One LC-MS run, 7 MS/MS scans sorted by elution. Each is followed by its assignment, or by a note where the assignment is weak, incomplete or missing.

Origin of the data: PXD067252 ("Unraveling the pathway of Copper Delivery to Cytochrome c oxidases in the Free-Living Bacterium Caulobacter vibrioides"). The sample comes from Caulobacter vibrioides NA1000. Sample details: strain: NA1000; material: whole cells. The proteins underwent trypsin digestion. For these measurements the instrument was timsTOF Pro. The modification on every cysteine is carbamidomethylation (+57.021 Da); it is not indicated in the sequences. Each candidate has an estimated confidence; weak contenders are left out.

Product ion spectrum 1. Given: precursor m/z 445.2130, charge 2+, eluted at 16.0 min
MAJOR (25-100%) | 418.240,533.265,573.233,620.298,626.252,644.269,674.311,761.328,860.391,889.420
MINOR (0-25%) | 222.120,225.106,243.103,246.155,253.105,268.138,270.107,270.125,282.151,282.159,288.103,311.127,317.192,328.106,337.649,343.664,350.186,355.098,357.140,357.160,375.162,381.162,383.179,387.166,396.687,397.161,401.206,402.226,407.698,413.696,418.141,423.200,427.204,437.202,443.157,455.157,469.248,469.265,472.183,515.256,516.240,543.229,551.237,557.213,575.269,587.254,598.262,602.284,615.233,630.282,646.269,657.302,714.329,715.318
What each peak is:
- y2, 246.155
- y3, 317.192
- y4, 418.240
- y5, 533.265
- y6, 602.284
- b4, 357.160
- b5, 472.183
- b6, 573.233
- b7, 644.269
- y5-18, 515.256
- y5-17, 516.240
- y8-18^2+, 407.698
- b3-18, 270.125
- b7-18, 626.252
- parent, 889.420
- internal-S(-h2o)DTA, 357.140
Shortlist:
1. GVMS(-h2o)DTAAR - 35%

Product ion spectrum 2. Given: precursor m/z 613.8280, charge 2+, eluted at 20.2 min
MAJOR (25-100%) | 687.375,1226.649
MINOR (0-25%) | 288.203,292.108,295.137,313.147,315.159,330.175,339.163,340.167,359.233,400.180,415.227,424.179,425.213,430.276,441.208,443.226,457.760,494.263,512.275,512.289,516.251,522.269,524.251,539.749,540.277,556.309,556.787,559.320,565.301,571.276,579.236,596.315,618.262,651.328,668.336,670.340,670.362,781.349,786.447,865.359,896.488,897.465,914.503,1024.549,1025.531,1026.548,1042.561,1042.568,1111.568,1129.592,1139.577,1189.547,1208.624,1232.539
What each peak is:
- y2, 288.203
- y4, 430.276
- y5, 559.320
- y6, 687.375
- y7, 786.447
- y8, 914.503
- y8^2+, 457.760
- y9, 1042.561
- y10, 1129.592
- y10^2+, 565.301
- b3, 313.147
- b4, 441.208
- b5, 540.277
- b6, 668.336
- y8-18, 896.488
- y9-18, 1024.549
- y9-17, 1025.531
- y10-17^2+, 556.787
- b3-18, 295.137
- b4-17, 424.179
- b5-18, 522.269
- parent, 1226.649
- internal-QEAA, 400.180
- internal-SQQV, 443.226
Shortlist:
1. PSQQVQEAALR - 99%
Calculated mass: 1225.6415 Da; Cleavages seen: 8 of 10; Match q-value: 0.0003; Source protein: NAD-specific glutamate dehydrogenase GdhZ (gdhZ, A0A0H3C571); Organism: Caulobacter vibrioides

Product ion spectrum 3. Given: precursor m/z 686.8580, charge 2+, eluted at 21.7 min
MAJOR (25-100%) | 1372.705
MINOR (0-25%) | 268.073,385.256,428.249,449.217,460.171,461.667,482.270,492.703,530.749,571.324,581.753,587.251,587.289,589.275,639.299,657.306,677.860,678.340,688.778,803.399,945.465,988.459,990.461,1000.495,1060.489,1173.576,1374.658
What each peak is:
- y3, 385.256
- y5, 571.324
- y9, 945.465
- y10, 1060.489
- y10^2+, 530.749
- y11, 1173.576
- y11^2+, 587.289
- b4, 428.249
- b10, 988.459
- y4-18, 482.270
- parent-17^2+, 678.340
- parent, 1372.705
Shortlist:
1. KALN(deam)GTTDADPIR - 85%
Calculated mass: 1371.6994 Da; Cleavages seen: 5 of 12; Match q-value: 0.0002; Source protein: Phosphate regulon transcriptional regulatory protein PhoB (phoB, A0A0H3C4Z4); Organism: Caulobacter vibrioides

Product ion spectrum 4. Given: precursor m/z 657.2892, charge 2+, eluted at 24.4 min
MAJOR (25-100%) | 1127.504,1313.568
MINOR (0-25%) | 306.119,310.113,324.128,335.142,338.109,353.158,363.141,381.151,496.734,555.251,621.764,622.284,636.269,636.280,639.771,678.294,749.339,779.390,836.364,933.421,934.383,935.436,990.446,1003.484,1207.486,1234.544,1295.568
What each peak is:
- y6, 678.294
- y7, 749.339
- y8, 836.364
- y9, 933.421
- y10, 990.446
- y11, 1127.504
- y12^2+, 621.764
- b3, 324.128
- b4, 381.151
- b7, 636.269
- y11-18^2+, 555.251
- b3-18, 306.119
- b4-18, 363.141
- a4, 353.158
- parent, 1313.568
- internal-DHG, 310.113
Shortlist:
1. ADHGPSAN(-nh3)GMAFR - 65%

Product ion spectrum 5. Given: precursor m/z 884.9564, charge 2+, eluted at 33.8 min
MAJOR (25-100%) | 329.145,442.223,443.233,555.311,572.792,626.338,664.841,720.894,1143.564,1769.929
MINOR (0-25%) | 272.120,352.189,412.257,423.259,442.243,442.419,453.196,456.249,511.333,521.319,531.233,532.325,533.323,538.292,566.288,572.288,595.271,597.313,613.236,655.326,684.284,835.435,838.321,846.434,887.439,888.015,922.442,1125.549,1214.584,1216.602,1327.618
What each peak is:
- y7, 846.434
- y10, 1143.564
- y10^2+, 572.288
- y11, 1214.584
- y13^2+, 720.894
- b3, 329.145
- b4, 442.223
- b5, 555.311
- y10-18, 1125.549
- b5-17, 538.292
- b8-17, 835.435
Shortlist:
1. DNVLLAPEAAQ(deam)DEVRK - 65%

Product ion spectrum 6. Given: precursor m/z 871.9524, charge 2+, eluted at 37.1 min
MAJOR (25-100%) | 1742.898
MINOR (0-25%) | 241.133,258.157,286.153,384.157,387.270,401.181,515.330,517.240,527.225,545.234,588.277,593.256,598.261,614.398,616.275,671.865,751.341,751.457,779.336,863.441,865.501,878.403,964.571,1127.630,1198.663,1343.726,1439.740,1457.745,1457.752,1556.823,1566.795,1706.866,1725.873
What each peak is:
- y3, 387.270
- y4, 515.330
- y5, 614.398
- y6, 751.457
- y7, 865.501
- y8, 964.571
- y9, 1127.630
- y10, 1198.663
- y12^2+, 671.865
- y13, 1457.752
- y14, 1556.823
- b2, 286.153
- b3, 401.181
- b5, 545.234
- b6, 616.275
- b7, 779.336
- b8, 878.403
- y13-18, 1439.740
- b5-18, 527.225
- b6-18, 598.261
- a2, 258.157
- a5, 517.240
- a6, 588.277
- a7, 751.341
- parent-17^2+, 863.441
- parent, 1742.898
Shortlist:
1. WVDGSAYVNHVQLVR - 99%
Calculated mass: 1741.8900 Da; Cleavages seen: 11 of 14; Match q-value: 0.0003; Source protein: Fumarylacetoacetase superfamily protein (CCNA_02614, A0A0H3CB03); Organism: Caulobacter vibrioides

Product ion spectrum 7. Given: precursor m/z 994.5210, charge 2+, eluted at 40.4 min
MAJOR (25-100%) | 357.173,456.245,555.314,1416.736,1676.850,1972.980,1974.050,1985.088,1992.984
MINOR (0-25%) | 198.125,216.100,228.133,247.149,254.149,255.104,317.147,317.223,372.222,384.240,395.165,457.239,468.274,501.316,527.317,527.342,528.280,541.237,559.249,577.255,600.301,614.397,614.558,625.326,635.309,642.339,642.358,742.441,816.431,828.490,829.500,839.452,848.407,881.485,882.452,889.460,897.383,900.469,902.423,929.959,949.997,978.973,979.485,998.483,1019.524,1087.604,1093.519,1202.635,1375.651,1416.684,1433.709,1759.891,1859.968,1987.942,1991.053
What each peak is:
- y4, 501.316
- y5, 614.397
- y7, 828.490
- y10, 1087.604
- y11, 1202.635
- y14, 1433.709
- y16^2+, 816.431
- b2, 228.133
- b3, 357.173
- b4, 456.245
- b5, 555.314
- b6, 642.339
- y14-17, 1416.684
- b6-17, 625.326
- a5, 527.317
Shortlist:
1. NIQ(deam)VVSGSDGTTDVLNIVR - 90%
2. N(deam)IQVVSGSDGTTDVLNIVR - 10%
Too few site-determining ions to place the modification firmly.
Calculated mass: 1987.0222 Da; Cleavages seen: 10 of 18; Source protein: TonB-dependent receptor (CCNA_03248, A0A0H3CB68); Organism: Caulobacter vibrioides